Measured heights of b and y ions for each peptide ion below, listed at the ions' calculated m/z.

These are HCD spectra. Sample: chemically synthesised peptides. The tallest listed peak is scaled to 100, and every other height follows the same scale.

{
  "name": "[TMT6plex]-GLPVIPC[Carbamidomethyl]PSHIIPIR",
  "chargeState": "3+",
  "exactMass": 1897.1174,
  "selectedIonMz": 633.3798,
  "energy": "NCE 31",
  "moz": [175.119, 374.745, 385.256, 400.276, 466.787, 498.340, 546.803, 595.329, 596.397, 611.424, 644.358, 709.481, 748.483, 757.442, 835.515, 932.568, 966.564, 1092.598, 1189.651],
  "rel": [4, 10, 18, 24, 30, 14, 4, 59, 100, 14, 10, 95, 10, 5, 4, 69, 6, 14, 66],
  "label": ["y(1)", "y(6)++", "y(3)", "b(2)", "y(8)++", "y(4)", "y(9)++", "y(10)++", "b(4)", "y(5)", "b(10)++", "b(5)", "y(6)", "b(12)++", "y(7)", "y(8)", "b(7)", "y(9)", "y(10)"]
}

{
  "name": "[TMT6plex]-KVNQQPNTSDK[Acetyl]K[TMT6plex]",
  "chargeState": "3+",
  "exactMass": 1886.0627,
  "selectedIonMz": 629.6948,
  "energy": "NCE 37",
  "moz": [273.694, 286.192, 350.221, 376.276, 414.250, 457.334, 530.795, 546.381, 571.377, 661.408, 699.435, 748.440, 827.494, 849.488, 963.531, 1060.584],
  "rel": [7, 21, 12, 57, 9, 100, 28, 66, 64, 45, 55, 61, 74, 37, 17, 95],
  "label": ["y(2)++", "b(3)++", "b(4)++", "y(1)", "b(5)++", "b(2)", "y(7)++", "y(2)", "b(3)", "y(3)", "b(4)", "y(4)", "b(5)", "y(5)", "y(6)", "y(7)"]
}

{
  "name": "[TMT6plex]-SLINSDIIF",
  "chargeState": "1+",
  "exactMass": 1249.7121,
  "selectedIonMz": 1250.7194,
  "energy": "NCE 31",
  "moz": [317.202, 430.286, 543.370, 657.413, 744.445, 859.472, 972.556, 1085.640],
  "rel": [9, 23, 22, 16, 8, 100, 46, 28],
  "label": ["b(1)", "b(2)", "b(3)", "b(4)", "b(5)", "b(6)", "b(7)", "b(8)"]
}

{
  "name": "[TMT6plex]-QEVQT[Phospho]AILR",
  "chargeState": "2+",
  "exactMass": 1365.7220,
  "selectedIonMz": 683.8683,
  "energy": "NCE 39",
  "moz": [175.119, 288.203, 358.229, 401.287, 472.324, 487.271, 586.340, 714.398],
  "rel": [100, 21, 27, 7, 26, 40, 32, 16],
  "label": ["y(1)", "y(2)", "b(1)", "y(3)", "y(4)", "b(2)", "b(3)", "b(4)"]
}

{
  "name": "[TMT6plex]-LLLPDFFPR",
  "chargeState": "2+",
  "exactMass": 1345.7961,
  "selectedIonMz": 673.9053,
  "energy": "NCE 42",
  "moz": [175.119, 272.172, 343.254, 419.240, 456.338, 566.309, 569.422, 778.388, 781.502, 928.570, 1004.556],
  "rel": [23, 24, 72, 12, 80, 100, 53, 15, 58, 12, 14],
  "label": ["y(1)", "y(2)", "b(1)", "y(3)", "b(2)", "y(4)", "b(3)", "y(6)", "b(5)", "b(6)", "y(8)"]
}

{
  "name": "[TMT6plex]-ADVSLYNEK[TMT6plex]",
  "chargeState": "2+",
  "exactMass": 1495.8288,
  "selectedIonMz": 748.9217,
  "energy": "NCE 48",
  "moz": [301.207, 376.276, 416.234, 505.318, 515.303, 602.335, 619.361, 715.419, 782.425, 878.482, 895.509, 982.541, 992.525],
  "rel": [18, 19, 100, 7, 22, 39, 7, 9, 5, 3, 1, 2, 1],
  "label": ["b(1)", "y(1)", "b(2)", "y(2)", "b(3)", "b(4)", "y(3)", "b(5)", "y(4)", "b(6)", "y(5)", "y(6)", "b(7)"]
}

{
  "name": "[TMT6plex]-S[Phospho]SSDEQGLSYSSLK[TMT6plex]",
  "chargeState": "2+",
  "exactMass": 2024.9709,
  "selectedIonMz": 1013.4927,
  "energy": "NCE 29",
  "moz": [376.276, 397.169, 484.201, 489.360, 571.233, 576.392, 663.424, 686.260, 815.302, 826.487, 913.519, 943.361, 1000.382, 1026.603, 1083.625, 1113.466, 1211.683, 1340.726, 1455.753, 1542.785, 1629.817, 1650.710],
  "rel": [100, 39, 5, 29, 3, 31, 41, 40, 15, 23, 47, 16, 6, 11, 32, 11, 13, 26, 5, 5, 10, 2],
  "label": ["y(1)", "b(1)", "b(2)", "y(2)", "b(3)", "y(3)", "y(4)", "b(4)", "b(5)", "y(5)", "y(6)", "b(6)", "b(7)", "y(7)", "y(8)", "b(8)", "y(9)", "y(10)", "y(11)", "y(12)", "y(13)", "b(13)"]
}

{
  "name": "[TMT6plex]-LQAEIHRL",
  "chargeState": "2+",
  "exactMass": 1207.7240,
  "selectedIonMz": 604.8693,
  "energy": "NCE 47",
  "moz": [288.203, 343.254, 425.262, 471.313, 538.346, 542.350, 667.389, 671.393, 738.426, 784.477, 866.484],
  "rel": [16, 35, 24, 40, 13, 40, 3, 100, 6, 22, 10],
  "label": ["y(2)", "b(1)", "y(3)", "b(2)", "y(4)", "b(3)", "y(5)", "b(4)", "y(6)", "b(5)", "y(7)"]
}

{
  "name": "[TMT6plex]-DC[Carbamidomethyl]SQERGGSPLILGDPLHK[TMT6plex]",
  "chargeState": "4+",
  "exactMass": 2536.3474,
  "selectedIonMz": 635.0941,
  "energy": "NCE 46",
  "moz": [257.171, 313.713, 345.197, 362.239, 376.276, 448.264, 503.235, 505.228, 513.335, 531.745, 560.256, 592.260, 603.772, 626.419, 652.299, 708.841, 720.318, 723.471, 765.383, 821.925, 849.361, 895.520, 907.949, 1206.537],
  "rel": [75, 9, 15, 8, 100, 1, 5, 5, 74, 2, 8, 4, 51, 13, 16, 51, 6, 18, 14, 2, 5, 2, 9, 1],
  "label": ["y(2)++", "y(3)++", "b(1)", "y(4)++", "y(1)", "y(6)++", "b(6)++", "b(2)", "y(2)", "b(7)++", "b(8)++", "b(3)", "b(9)++", "y(3)", "b(10)++", "b(11)++", "b(4)", "y(4)", "b(12)++", "b(13)++", "b(5)", "y(6)", "b(15)++", "b(9)"]
}

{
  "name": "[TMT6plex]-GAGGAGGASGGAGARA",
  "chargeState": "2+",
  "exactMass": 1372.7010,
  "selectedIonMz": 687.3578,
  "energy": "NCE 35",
  "moz": [246.156, 287.192, 358.229, 415.250, 445.252, 472.272, 502.273, 543.309, 559.295, 600.330, 642.834, 646.327, 657.352, 717.364, 728.389, 774.385, 815.421, 831.407, 872.442, 902.444, 929.464, 959.465, 1000.501, 1016.487, 1057.522, 1087.524, 1128.560],
  "rel": [13, 75, 94, 35, 13, 46, 14, 48, 16, 40, 92, 28, 62, 13, 81, 24, 51, 60, 35, 24, 51, 40, 61, 100, 39, 47, 41],
  "label": ["y(2)", "b(1)", "b(2)", "b(3)", "y(5)", "b(4)", "y(6)", "b(5)", "y(7)", "b(6)", "b(15)++", "y(8)", "b(7)", "y(9)", "b(8)", "y(10)", "b(9)", "y(11)", "b(10)", "y(12)", "b(11)", "y(13)", "b(12)", "y(14)", "b(13)", "y(15)", "b(14)"]
}

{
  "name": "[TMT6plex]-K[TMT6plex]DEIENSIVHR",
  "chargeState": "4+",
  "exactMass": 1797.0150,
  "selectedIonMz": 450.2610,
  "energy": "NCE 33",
  "moz": [156.593, 175.119, 206.127, 306.185, 312.178, 351.731, 411.246, 416.252, 472.794, 524.330, 537.316, 594.337, 611.362, 637.853, 725.405, 831.498, 1073.624],
  "rel": [6, 31, 8, 1, 31, 22, 100, 61, 44, 18, 68, 69, 12, 52, 6, 1, 1],
  "label": ["y(2)++", "y(1)", "y(3)++", "y(5)++", "y(2)", "b(2)++", "y(3)", "b(3)++", "b(4)++", "y(4)", "b(5)++", "b(6)++", "y(5)", "b(7)++", "y(6)", "b(3)", "b(5)"]
}

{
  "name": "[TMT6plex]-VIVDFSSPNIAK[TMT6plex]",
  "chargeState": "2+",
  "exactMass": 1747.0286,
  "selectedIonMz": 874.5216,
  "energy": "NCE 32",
  "moz": [329.239, 376.276, 442.323, 447.313, 541.391, 560.397, 656.418, 674.440, 771.493, 803.486, 858.525, 890.518, 945.557, 977.551, 1074.603, 1092.625, 1188.646, 1207.652, 1301.730, 1306.720, 1372.767, 1419.804],
  "rel": [87, 52, 76, 47, 43, 12, 100, 4, 79, 28, 33, 28, 34, 36, 2, 58, 12, 43, 13, 37, 13, 38],
  "label": ["b(1)", "y(1)", "b(2)", "y(2)", "b(3)", "y(3)", "b(4)", "y(4)", "y(5)", "b(5)", "y(6)", "b(6)", "y(7)", "b(7)", "b(8)", "y(8)", "b(9)", "y(9)", "b(10)", "y(10)", "b(11)", "y(11)"]
}